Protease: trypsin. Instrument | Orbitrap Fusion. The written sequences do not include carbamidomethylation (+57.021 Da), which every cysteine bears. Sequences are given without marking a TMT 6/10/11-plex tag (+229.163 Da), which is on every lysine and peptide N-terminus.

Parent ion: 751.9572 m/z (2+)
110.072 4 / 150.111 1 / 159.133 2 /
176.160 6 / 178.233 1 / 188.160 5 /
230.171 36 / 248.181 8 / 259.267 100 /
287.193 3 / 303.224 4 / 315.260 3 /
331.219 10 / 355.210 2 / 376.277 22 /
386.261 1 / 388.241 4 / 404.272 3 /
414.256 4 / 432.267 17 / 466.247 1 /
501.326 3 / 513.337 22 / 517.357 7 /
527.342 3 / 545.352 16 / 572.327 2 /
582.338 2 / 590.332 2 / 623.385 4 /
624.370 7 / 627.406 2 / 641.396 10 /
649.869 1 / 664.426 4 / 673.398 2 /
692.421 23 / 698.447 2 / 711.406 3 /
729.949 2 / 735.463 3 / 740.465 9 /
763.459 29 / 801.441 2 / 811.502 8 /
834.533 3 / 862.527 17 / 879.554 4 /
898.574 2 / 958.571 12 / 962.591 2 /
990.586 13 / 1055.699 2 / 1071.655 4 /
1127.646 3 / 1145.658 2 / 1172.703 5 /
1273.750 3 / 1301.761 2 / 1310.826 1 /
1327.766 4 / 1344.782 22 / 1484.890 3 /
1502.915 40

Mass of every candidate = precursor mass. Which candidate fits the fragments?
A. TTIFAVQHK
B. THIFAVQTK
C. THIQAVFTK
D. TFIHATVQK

Answer: A, TTIFAVQHK.

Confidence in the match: 99%
Annotated peaks:
mz,ion
376.277,y1+
513.337,y2+
641.396,y3+
740.465,y4+
811.502,y5+
958.571,y6+
1071.655,y7+
1172.703,y8+
331.219,b1+
432.267,b2+
545.352,b3+
692.421,b4+
763.459,b5+
862.527,b6+
990.586,b7+
1127.646,b8+
623.385,y3-H2O+
624.370,y3-NH3+
414.256,b2-H2O+
527.342,b3-H2O+
303.224,a1+
404.272,a2+
517.357,a3+
664.426,a4+
735.463,a5+
834.533,a6+
962.591,a7+
1502.915,p+
110.072,imm. H
230.171,tag ion